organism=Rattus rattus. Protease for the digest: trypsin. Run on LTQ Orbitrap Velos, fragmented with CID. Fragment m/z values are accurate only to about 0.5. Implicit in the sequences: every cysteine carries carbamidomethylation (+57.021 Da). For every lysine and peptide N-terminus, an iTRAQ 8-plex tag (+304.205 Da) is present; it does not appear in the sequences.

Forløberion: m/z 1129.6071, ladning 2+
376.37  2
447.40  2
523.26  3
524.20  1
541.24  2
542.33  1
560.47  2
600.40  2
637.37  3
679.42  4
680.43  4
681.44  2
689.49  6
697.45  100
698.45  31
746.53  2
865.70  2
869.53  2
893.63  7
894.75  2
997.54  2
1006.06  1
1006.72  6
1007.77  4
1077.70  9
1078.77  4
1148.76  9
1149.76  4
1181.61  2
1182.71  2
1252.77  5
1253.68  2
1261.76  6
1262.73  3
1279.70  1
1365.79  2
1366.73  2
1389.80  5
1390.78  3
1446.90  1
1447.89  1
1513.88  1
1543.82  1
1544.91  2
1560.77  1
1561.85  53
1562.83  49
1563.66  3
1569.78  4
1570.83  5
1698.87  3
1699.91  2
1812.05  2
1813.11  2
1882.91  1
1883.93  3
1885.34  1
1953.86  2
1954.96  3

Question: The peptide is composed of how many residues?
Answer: The peptide is 19 residues long.

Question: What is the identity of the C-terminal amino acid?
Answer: Residue: arginine (R).

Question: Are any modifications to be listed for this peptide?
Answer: No, none.

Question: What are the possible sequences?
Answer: AALEGFLAALQGDPPQAER (0.99)

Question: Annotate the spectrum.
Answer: 600.40 (y(5)+); 697.45 (y(6)+); 869.53 (y(8)+); 1181.61 (y(11)+); 1252.77 (y(12)+); 1569.78 (y(15)+); 1698.87 (y(16)+); 376.37 (b(1)+); 447.40 (b(2)+); 560.47 (b(3)+); 689.49 (b(4)+); 746.53 (b(5)+); 893.63 (b(6)+); 1006.72 (b(7)+); 1077.70 (b(8)+); 1148.76 (b(9)+); 1261.76 (b(10)+); 1389.80 (b(11)+); 1446.90 (b(12)+); 1561.85 (b(13)+); 1883.93 (b(16)+); 1954.96 (b(17)+); 679.42 (y(6)-H2O+); 865.70 (a(6)+); 698.45 (y(6)+ isotope); 894.75 (b(6)+ isotope); 1007.77 (b(7)+ isotope); 1078.77 (b(8)+ isotope); 1149.76 (b(9)+ isotope); 1182.71 (y(11)+ isotope); 1253.68 (y(12)+ isotope); 1262.73 (b(10)+ isotope); 1390.78 (b(11)+ isotope); 1447.89 (b(12)+ isotope); 1562.83 (b(13)+ isotope); 1570.83 (y(15)+ isotope); 1699.91 (y(16)+ isotope)

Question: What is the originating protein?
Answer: Amyloid beta precursor like protein 1 (Aplp1, A6J9X4, Rattus norvegicus), residues 394 to 412.

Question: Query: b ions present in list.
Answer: b1, b2, b3, b4, b5, b6, b7, b8, b9, b10, b11, b12, b13, b16 and b17.